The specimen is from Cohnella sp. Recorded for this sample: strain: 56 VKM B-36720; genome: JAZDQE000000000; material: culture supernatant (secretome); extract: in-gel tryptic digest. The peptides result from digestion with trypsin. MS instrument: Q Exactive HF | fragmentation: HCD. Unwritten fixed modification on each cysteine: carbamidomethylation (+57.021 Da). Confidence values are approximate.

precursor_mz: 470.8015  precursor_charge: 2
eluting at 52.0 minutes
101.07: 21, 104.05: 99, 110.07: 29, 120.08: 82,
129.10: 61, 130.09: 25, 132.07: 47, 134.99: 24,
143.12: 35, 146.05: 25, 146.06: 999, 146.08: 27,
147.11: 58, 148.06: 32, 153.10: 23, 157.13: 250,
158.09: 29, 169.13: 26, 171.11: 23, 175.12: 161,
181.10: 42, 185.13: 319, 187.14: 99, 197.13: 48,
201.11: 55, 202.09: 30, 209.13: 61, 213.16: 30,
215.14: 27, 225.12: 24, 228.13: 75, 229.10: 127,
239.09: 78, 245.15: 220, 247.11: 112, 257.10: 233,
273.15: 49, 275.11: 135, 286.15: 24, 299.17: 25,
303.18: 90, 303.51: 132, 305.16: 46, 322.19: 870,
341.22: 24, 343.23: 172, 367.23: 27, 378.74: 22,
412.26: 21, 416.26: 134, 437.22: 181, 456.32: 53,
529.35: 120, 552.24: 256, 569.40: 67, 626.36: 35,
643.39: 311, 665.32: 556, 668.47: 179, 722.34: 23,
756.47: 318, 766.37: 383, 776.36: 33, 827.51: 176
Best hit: LALNLLQR [99%]
Chemical formula: C42H77N13O11 | Calculated monoisotopic mass: 939.5866 Da | Precursor mass error: +2.0 ppm | Share of listed intensity explained: 26% | Bond coverage: 7 of 7 | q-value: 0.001 | Neutral mass: 939.588 Da | Order not fixed by the main ion series: none
Assigned peaks:
imm(Q)	101.07
a2+	157.13
y1-NH3+	158.09
y1+	175.12
b2+	185.13
y2-NH3+	286.15
int ALN	299.17
y2+	303.18
int LNL	341.22
y6++	378.74
b4+	412.26
y3+	416.26
y4+	529.35
y5-NH3+	626.36
y5+	643.39
y6+	756.47
y7+	827.51